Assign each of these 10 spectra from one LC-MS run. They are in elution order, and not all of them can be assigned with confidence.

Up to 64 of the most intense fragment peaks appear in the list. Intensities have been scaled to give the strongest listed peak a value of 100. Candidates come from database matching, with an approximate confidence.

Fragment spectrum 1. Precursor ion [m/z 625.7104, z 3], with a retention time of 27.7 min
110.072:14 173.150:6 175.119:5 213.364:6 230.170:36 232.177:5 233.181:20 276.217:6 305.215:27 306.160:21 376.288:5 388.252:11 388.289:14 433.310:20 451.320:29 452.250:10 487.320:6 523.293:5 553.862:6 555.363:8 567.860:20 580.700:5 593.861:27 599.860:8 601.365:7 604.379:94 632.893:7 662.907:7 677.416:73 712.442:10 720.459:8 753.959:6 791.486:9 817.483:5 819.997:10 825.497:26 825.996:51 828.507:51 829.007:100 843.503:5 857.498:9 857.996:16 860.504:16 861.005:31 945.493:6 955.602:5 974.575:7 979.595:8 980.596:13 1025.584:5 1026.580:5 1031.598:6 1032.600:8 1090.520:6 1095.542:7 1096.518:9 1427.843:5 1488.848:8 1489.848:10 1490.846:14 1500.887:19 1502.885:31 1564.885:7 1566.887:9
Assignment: [+304.2071]-M[+15.9949]VNTK[+304.2071]PEK[+304.2071]
ID confidence: 60%
Peaks accounted for: y1 at 451.320 | y3 at 677.416 | y4^2 at 555.363 | y6^2 at 662.907 | y7^2 at 712.442 | b1 at 452.250 | b5^2 at 599.860 | y1-18 at 433.310 | b2-64 at 487.320 | b3-64 at 601.365 | precursor-64^3 at 604.379 | intact tag at 305.215

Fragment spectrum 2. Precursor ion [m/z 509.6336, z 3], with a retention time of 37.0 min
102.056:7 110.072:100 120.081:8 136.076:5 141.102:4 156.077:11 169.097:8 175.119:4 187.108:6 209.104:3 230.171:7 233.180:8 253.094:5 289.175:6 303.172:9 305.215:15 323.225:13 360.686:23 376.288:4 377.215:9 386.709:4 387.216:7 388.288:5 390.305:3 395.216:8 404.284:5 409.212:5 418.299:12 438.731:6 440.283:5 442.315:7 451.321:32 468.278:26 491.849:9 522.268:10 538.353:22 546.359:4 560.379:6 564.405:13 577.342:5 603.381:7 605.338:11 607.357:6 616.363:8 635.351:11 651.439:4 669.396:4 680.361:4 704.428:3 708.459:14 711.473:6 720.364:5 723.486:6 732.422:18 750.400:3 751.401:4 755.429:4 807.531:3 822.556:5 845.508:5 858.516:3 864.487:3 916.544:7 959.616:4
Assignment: [+304.2071]-YHN[+0.9840]VGLSK[+304.2071]
ID confidence: 99%
Modified residues: a TMTpro tag on the N-terminus, deamidation on N3 and a TMTpro tag on K8; Chemical formula: C57[13C]14H113N13[15N]4O19; From protein: Heterogeneous nuclear ribonucleoprotein D0 (HNRNPD, Q14103); Order not shown by the fragments: none
Peaks accounted for: y1 at 451.321 | y2 at 538.353 | y3 at 651.439 | y4 at 708.459 | y5 at 807.531 | b1 at 468.278 | b2 at 605.338 | b2^2 at 303.172 | b3 at 720.364 | b3^2 at 360.686 | b5^2 at 438.731 | a1 at 440.283 | a2 at 577.342 | int(HN[+0.9840]) at 253.094 | imm. H at 110.072 | imm. Y at 136.076 | intact tag at 305.215

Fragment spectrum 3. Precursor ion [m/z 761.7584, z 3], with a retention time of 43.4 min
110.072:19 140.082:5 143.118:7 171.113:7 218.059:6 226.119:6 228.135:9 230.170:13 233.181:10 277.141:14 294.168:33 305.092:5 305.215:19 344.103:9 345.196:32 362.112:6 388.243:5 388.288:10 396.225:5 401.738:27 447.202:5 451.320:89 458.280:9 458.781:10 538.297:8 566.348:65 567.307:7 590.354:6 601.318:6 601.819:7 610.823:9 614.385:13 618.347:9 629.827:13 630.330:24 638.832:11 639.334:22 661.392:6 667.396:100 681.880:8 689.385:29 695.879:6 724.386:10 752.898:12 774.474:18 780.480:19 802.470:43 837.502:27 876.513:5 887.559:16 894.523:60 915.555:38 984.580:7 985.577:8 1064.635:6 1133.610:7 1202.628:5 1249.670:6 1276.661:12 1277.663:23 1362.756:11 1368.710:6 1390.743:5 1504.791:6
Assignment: HRPQVAIIC[+57.0215]GSGLGGLTDK[+304.2071]
ID confidence: 99%
Modified residues: carbamidomethylation on C9 and a TMTpro tag on K19; Chemical formula: C92[13C]7H168N28[15N]2O29S; From protein: Purine nucleoside phosphorylase (PNP, P00491); Order not shown by the fragments: H1-R2, P3-V5, G10-S11
Peaks accounted for: y1 at 451.320 | y2 at 566.348 | y3 at 667.396 | y4 at 780.480 | y5 at 837.502 | y6 at 894.523 | y8 at 1064.635 | y11 at 1368.710 | b2 at 294.168 | b5 at 618.347 | b6 at 689.385 | b6^2 at 345.196 | b7 at 802.470 | b7^2 at 401.738 | b8 at 915.555 | b8^2 at 458.280 | b9^2 at 538.297 | b12 at 1276.661 | b12^2 at 638.832 | y6-18 at 876.513 | b2-17 at 277.141 | b5-17 at 601.318 | b12-18^2 at 629.827 | a5 at 590.354 | a6 at 661.392 | a7 at 774.474 | a8 at 887.559 | int(VA-28) at 143.118 | int(VA) at 171.113 | int(C[+57.0215]G) at 218.059 | int(PQ) at 226.119 | int(QV) at 228.135 | int(C[+57.0215]GS) at 305.092 | int(C[+57.0215]GSG) at 362.112 | int(PQVA) at 396.225 | imm. H at 110.072 | intact tag at 305.215 | b8^2+i at 458.781

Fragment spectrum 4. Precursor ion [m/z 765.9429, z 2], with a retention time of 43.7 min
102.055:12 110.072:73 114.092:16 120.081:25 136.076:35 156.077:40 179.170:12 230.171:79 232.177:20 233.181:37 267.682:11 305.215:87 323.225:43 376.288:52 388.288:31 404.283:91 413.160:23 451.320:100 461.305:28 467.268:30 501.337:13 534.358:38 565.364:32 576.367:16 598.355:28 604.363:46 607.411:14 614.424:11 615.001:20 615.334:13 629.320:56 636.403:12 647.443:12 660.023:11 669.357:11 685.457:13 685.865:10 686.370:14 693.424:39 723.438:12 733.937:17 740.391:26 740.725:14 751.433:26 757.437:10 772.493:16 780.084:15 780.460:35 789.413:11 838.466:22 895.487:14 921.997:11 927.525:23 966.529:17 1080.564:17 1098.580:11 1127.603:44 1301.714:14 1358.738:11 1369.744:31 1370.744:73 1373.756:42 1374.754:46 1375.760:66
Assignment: [+304.2071]-VGE[+14.0157]FSGANK[+304.2071]
ID confidence: 90%
Modified residues: a TMTpro tag on the N-terminus, methylation on E3 and a TMTpro tag on K9; Chemical formula: C56[13C]14H113N13[15N]4O20; From protein: Thioredoxin (TXN, P10599); Order not shown by the fragments: none
Peaks accounted for: y1 at 451.320 | y2 at 565.364 | y3 at 636.403 | y4 at 693.424 | y5 at 780.460 | y6 at 927.525 | y8 at 1127.603 | b1 at 404.283 | b2 at 461.305 | b3 at 604.363 | b4 at 751.433 | b5 at 838.466 | b6 at 895.487 | b7 at 966.529 | b8 at 1080.564 | a1 at 376.288 | a3 at 576.367 | a4 at 723.438 | precursor-17^2 at 757.437 | imm. F at 120.081 | intact tag at 305.215

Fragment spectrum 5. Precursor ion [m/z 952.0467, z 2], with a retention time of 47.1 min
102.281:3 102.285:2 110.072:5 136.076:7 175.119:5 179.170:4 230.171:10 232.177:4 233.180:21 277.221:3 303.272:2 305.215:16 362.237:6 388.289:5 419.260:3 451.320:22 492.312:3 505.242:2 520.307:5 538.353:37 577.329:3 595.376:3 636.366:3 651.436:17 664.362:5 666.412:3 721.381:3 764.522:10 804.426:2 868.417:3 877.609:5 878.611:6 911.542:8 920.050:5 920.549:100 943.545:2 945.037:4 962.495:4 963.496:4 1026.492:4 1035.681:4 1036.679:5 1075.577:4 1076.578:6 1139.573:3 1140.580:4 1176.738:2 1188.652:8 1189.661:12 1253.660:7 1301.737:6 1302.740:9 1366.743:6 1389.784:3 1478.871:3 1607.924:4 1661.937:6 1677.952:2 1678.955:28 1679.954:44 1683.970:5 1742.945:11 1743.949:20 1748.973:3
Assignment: [+304.2071]-GGTGSGM[+15.9949]GTLLISK[+304.2071]
ID confidence: 50%
Not ruled out: [+304.2071]-GGTGSGM[+15.9949]GTLLLSK[+304.2071] (prob. 50%)
Mass alone cannot separate the I and L versions.
Peaks accounted for, assuming the first: y1 at 451.320 | y2 at 538.353 | y3 at 651.436 | y4 at 764.522 | y5 at 877.609 | y7 at 1035.681 | b1 at 362.237 | b2 at 419.260 | b3 at 520.307 | b4 at 577.329 | b5 at 664.362 | b6 at 721.381 | b7 at 868.417 | b9 at 1026.492 | b10 at 1139.573 | b9-64 at 962.495 | b10-64 at 1075.577 | b11-64 at 1188.652 | b12-64 at 1301.737 | a3 at 492.312 | a5 at 636.366 | precursor-64^2 at 920.050 | precursor-17^2 at 943.545 | intact tag at 305.215 | b9-64+i at 963.496 | y7+i at 1036.679 | b12-64+i at 1302.740

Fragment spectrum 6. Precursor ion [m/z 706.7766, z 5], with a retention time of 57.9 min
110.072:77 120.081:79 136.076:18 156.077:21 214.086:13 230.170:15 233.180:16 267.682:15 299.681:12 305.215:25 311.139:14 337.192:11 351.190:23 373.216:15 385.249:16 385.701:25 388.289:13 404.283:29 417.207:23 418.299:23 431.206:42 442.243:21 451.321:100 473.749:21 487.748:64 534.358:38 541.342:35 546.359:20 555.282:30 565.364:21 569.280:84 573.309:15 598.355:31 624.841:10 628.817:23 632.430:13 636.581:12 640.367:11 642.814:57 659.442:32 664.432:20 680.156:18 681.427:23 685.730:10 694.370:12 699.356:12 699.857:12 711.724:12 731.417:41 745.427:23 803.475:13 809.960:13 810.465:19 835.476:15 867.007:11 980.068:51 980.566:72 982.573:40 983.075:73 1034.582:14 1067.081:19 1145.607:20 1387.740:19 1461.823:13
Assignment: [+304.2071]-VHC[+57.0215]C[+57.0215]LYFIPATGHSLRPLDIEFM[+15.9949]K[+304.2071] as its M+1 isotope
ID confidence: 90%
Modified residues: a TMTpro tag on the N-terminus, carbamidomethylation on C3, carbamidomethylation on C4, oxidation on M23 and a TMTpro tag on K24; Chemical formula: C148[13C]14H252N36[15N]4O41S3; From protein: Septin-9 (SEPTIN9, Q9UHD8); Order not shown by the fragments: P9-E21
Peaks accounted for: y1 at 451.321 | y2 at 598.355 | y2^2 at 299.681 | y3 at 745.427 | y3^2 at 373.216 | b1 at 404.283 | b2 at 541.342 | b3^2 at 351.190 | b4^2 at 431.206 | b5^2 at 487.748 | b6^2 at 569.280 | b7^2 at 642.814 | b8^2 at 699.356 | y2-64 at 534.358 | y2-64^2 at 267.682 | y3-64 at 681.427 | y4-64 at 810.465 | int(YF) at 311.139 | imm. H at 110.072 | imm. F at 120.081 | imm. Y at 136.076 | intact tag at 305.215 | b8^2+i at 699.857

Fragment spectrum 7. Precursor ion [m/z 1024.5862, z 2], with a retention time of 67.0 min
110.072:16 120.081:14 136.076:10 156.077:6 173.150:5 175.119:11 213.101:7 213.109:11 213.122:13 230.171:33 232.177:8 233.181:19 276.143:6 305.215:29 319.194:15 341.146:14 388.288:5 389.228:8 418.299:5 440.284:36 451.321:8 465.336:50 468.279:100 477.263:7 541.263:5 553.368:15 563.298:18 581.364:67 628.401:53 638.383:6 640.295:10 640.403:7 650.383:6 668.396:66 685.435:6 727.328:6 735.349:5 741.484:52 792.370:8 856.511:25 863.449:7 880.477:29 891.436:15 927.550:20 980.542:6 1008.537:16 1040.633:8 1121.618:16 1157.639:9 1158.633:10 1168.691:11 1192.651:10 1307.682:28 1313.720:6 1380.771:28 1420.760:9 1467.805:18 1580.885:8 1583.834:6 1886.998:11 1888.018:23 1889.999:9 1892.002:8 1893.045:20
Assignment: no peptide assigned

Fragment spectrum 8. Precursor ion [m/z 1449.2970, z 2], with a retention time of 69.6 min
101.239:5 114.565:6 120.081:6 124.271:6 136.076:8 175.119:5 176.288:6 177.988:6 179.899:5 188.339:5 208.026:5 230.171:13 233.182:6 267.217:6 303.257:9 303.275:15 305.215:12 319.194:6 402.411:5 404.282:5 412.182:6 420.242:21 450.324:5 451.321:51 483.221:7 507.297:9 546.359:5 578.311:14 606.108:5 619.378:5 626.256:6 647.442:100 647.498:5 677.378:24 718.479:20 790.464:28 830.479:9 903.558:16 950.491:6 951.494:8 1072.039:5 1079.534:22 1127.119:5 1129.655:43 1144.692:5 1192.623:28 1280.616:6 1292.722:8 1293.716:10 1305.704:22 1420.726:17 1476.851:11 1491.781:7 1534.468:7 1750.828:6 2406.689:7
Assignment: [+304.2071]-DGTVLC[+57.0215]ELIN[+0.9840]ALYPEGQAPVK[+304.2071] as its M+1 isotope
ID confidence: 75%
Not ruled out: [+304.2071]-DGTVLC[+57.0215]ELINALYPEGQAPVK[+304.2071] as its M+2 isotope (prob. 15%)
A deamidated peptide is hard to tell from a heavier isotope of the unmodified one.
From protein: Transgelin-2 (TAGLN2, P37802)
Peaks accounted for, assuming the first: y1 at 451.321 | y3 at 647.442 | y4 at 718.479 | y6 at 903.558 | y8 at 1129.655 | y9 at 1292.722 | y11 at 1476.851 | b1 at 420.242 | b3 at 578.311 | b4 at 677.378 | b5 at 790.464 | b6 at 950.491 | b7 at 1079.534 | b8 at 1192.623 | b9 at 1305.704 | b10 at 1420.726 | b11 at 1491.781 | int(PEGQ) at 412.182 | int(PEGQA) at 483.221 | imm. Y at 136.076 | intact tag at 305.215 | b6+i at 951.494 | y9+i at 1293.716

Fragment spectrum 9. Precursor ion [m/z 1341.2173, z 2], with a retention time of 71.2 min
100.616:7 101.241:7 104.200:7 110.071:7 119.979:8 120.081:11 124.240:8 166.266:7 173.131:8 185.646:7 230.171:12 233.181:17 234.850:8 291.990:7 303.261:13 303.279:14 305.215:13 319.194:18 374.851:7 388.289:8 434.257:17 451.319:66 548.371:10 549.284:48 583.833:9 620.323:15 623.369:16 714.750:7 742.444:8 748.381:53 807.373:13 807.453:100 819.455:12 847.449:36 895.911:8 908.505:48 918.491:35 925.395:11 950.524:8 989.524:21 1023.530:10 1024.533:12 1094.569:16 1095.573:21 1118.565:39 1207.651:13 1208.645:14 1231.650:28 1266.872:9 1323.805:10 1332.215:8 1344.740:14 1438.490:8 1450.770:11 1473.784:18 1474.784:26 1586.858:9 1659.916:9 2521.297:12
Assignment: [+304.2071]-EDAQVAAEILEIADTPSGDK[+304.2071] as its M+1 isotope
ID confidence: 99%
Modified residues: a TMTpro tag on the N-terminus and a TMTpro tag on K20; Chemical formula: C103[13C]14H192N24[15N]4O42; From protein: Annexin A6 (ANXA6, P08133); Order not shown by the fragments: P16-S17, G18-D19
Peaks accounted for: y1 at 451.319 | y3 at 623.369 | y5 at 807.453 | y6 at 908.505 | y7 at 1023.530 | y8 at 1094.569 | y9 at 1207.651 | b1 at 434.257 | b2 at 549.284 | b3 at 620.323 | b4 at 748.381 | b5 at 847.449 | b6 at 918.491 | b7 at 989.524 | b8 at 1118.565 | b9 at 1231.650 | b10 at 1344.740 | b11 at 1473.784 | b12 at 1586.858 | a5 at 819.455 | intact tag at 305.215 | y7+i at 1024.533 | y8+i at 1095.573 | y9+i at 1208.645 | b11+i at 1474.784

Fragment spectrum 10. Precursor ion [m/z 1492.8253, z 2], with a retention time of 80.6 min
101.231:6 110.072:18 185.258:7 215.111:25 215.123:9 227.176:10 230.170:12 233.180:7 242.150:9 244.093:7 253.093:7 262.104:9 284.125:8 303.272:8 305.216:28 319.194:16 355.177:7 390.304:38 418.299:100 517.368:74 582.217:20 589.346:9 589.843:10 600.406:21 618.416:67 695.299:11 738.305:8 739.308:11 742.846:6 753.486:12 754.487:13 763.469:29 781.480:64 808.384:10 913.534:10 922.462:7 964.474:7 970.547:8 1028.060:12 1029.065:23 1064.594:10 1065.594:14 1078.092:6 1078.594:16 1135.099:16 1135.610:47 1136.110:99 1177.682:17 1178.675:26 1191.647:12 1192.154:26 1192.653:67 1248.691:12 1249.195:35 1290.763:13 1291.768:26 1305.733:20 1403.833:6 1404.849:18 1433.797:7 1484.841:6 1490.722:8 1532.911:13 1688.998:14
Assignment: [+304.2071]-IVTYPGELLLQ[+0.9840]GVHDDVDIILLQD as its M+1 isotope
ID confidence: 75%
Not ruled out: [+304.2071]-IVTYPGELLLQGVHDDVDIILLQD as its M+2 isotope (prob. 10%)
A deamidated peptide is hard to tell from a heavier isotope of the unmodified one.
From protein: Costars family protein ABRACL (ABRACL, Q9P1F3)
Peaks accounted for, assuming the first: y2 at 262.104 | b1 at 418.299 | b2 at 517.368 | b3 at 618.416 | b4 at 781.480 | b7 at 1064.594 | b8 at 1177.682 | b9 at 1290.763 | b10 at 1403.833 | b11 at 1532.911 | b13 at 1688.998 | b14^2 at 913.534 | b17^2 at 1078.092 | b18^2 at 1135.610 | b19^2 at 1192.154 | b20^2 at 1248.691 | y2-18 at 244.093 | b3-18 at 600.406 | b4-18 at 763.469 | a1 at 390.304 | a4 at 753.486 | int(LL) at 227.176 | int(LQ) at 242.150 | int(HD) at 253.093 | int(PGE) at 284.125 | imm. H at 110.072 | intact tag at 305.216 | a4+i at 754.487 | b7+i at 1065.594 | b17^2+i at 1078.594 | b18^2+i at 1136.110 | b19^2+i at 1192.653 | b20^2+i at 1249.195 | b9+i at 1291.768

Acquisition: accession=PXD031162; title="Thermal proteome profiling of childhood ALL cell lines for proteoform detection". Organism(s): Homo sapiens. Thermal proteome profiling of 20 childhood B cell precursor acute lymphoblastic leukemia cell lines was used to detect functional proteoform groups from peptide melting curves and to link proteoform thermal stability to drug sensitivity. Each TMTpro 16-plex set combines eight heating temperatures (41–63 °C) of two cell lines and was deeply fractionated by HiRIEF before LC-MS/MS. Conditions of this sample: material: cells; health: childhood B cell precursor acute lymphoblastic leukemia; extract: soluble protein after heat treatment; fraction: 55. Protease for the digest: trypsin. For these measurements the instrument was Q Exactive HF and fragmentation was done by HCD.